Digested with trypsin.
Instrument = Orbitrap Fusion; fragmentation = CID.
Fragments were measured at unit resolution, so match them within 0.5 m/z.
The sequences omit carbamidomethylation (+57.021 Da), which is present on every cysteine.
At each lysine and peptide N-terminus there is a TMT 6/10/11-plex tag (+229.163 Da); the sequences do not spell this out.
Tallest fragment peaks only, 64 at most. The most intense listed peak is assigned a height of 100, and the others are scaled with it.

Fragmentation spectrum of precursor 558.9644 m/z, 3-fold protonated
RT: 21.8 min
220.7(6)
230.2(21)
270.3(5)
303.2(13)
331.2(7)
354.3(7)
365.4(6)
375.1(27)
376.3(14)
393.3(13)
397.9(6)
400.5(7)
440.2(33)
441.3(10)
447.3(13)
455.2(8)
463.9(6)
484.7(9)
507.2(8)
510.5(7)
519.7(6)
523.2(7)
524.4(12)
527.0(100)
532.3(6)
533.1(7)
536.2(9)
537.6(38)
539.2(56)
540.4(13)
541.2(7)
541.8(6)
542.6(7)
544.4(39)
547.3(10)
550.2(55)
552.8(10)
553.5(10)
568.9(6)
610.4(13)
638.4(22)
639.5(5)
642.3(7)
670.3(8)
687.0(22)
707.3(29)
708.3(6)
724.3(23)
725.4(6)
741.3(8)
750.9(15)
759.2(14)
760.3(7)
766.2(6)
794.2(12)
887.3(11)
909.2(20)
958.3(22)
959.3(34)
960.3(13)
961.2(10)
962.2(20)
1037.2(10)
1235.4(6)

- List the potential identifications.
  AVSGYSDQVVHQR
P(correct): 0.99

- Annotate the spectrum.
  539.2 y4, 544.4 b4, 440.2 y3, 707.3 b5, 638.4 y5, 687.0 b11++, 750.9 b12++, 303.2 y2, 484.7 y8++, 455.2 b7++, 568.9 b9++, 397.9 b6++, 220.7 y3++, 708.3 b5 iso1, 270.3 y4++, 639.5 y5 iso1

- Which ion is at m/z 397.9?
  It is b6++ at m/z 397.9: the first 6 residues (AVSGYS), charge 2+.

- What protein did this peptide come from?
  Chromatin-remodeling ATPase INO80 (INO80, Q9ULG1), residues 979 to 991.

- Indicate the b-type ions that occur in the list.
  b4, b5, b6, b7, b9, b11 and b12.

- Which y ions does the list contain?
  y2, y3, y4, y5 and y8.